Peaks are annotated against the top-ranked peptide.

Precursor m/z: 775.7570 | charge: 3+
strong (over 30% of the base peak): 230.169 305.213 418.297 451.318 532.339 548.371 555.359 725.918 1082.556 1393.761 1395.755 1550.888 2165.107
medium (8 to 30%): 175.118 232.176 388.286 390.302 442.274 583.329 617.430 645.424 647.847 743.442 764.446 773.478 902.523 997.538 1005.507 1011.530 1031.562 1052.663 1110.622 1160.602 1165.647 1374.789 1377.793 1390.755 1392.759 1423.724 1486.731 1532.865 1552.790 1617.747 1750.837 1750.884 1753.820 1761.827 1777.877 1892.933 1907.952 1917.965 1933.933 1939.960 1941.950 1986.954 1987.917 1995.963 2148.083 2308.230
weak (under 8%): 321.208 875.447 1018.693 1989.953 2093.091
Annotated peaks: y1 = 451.318, y2 = 548.371, y4 = 764.446, y8 = 1165.647, y8^2 = 583.329, y9^2 = 647.847, y10 = 1423.724, y11 = 1552.790, y14 = 1907.952, b1 = 418.297, b2 = 532.339, b3 = 645.424, b4 = 773.478, b5 = 902.523, b6 = 1031.562, b7 = 1160.602, b13 = 1777.877, a1 = 390.302, a3 = 617.430, whole tag = 305.213
Candidate sequences:
1) (tmtpro)-LNLQEEEGSTRSEPK(tmtpro) [near certain, 99%]
Monoisotopic mass: 2324.2469 Da | Mass error: +1.0 ppm | Intensity explained: 34% | Bond coverage: 10 of 14 | From protein: Ankyrin-3 (Ank3, G5E8K5) | Position in protein: 1926-1940 | Stretches of unproven order: G8-R11, S12-E13

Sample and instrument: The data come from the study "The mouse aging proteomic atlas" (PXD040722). The origin of the sample is Mus musculus. The sample: strain: C57BL/6J; genotype: wild type; mixed in run: ages 6, 15, 24 and 30 months. Digest: trypsin. For these measurements the instrument was Orbitrap Fusion Lumos.